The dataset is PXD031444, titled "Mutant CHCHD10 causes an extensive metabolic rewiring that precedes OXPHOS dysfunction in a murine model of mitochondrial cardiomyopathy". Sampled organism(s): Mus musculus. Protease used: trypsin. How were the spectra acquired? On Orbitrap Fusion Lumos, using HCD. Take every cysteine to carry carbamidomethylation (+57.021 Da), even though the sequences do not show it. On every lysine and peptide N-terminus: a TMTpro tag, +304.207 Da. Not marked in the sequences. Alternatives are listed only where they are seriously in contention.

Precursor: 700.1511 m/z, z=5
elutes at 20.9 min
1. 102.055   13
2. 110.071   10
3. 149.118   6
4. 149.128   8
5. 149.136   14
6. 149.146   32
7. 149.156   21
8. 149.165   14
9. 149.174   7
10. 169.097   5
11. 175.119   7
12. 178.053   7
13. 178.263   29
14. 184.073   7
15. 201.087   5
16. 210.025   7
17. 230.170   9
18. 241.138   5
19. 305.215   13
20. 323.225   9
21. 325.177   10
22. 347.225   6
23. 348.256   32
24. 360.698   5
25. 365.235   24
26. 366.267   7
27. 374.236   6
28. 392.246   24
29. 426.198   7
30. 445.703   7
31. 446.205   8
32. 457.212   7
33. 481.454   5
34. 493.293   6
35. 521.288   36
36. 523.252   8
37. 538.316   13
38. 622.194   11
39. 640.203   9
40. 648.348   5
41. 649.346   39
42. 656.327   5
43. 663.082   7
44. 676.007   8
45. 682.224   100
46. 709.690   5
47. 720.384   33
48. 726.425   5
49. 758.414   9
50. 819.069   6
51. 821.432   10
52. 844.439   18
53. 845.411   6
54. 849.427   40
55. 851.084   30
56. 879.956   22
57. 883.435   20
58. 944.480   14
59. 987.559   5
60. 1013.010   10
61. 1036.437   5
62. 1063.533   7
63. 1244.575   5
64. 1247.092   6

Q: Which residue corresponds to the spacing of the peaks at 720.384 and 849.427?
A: Taking the difference yields 129.043, in agreement with glutamate (E), residue mass 129.043.

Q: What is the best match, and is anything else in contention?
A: SEQAEPPAAADTHEAGDQNEAEKSHLR
Confidence: 0.99

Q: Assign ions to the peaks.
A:
y1: 175.12
y10 2+: 758.41
y12 2+: 844.44
y13 2+: 879.96
y14 2+: 944.48
y15 2+: 1013.01
y16 2+: 1063.53
y21 3+: 851.08
y22 3+: 883.44
b1: 392.25
b2: 521.29
b3: 649.35
b4: 720.38
b5: 849.43
a2: 493.29
a5: 821.43
internal QAEP: 426.20
internal PPAAAD: 523.25
immonium E: 102.06
immonium H: 110.07
cleaved tag: 305.22

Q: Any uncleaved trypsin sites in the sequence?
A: 1 missed, following K23.

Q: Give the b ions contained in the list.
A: b1, b2, b3, b4 and b5.

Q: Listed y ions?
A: y1, y10, y12, y13, y14, y15, y16, y21 and y22.